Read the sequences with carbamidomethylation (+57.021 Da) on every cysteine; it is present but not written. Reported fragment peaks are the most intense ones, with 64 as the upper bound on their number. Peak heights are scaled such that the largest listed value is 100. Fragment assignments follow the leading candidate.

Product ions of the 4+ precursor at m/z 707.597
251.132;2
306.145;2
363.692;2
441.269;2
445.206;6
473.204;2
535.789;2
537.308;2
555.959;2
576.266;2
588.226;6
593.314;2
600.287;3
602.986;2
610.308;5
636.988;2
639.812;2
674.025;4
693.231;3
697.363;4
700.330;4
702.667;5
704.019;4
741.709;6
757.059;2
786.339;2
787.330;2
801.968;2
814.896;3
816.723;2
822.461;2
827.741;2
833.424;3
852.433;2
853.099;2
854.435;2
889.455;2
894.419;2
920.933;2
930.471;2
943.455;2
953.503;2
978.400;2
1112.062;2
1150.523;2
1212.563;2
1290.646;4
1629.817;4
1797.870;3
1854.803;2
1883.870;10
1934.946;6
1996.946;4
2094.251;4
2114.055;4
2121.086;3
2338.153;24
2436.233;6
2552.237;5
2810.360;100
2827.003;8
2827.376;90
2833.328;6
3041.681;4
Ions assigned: -
Best hit: no reliable match
Neutral mass: 2826.359 Da

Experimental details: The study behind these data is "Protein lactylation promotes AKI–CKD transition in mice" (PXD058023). Sample from Mus musculus. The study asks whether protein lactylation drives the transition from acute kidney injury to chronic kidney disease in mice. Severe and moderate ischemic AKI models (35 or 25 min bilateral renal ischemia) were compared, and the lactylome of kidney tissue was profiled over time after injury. Sample conditions: material: kidney. enzyme=trypsin. Data were collected on timsTOF Pro. Multiply charged fragments may be listed at their singly charged m/z, since the data were charge-deconvoluted.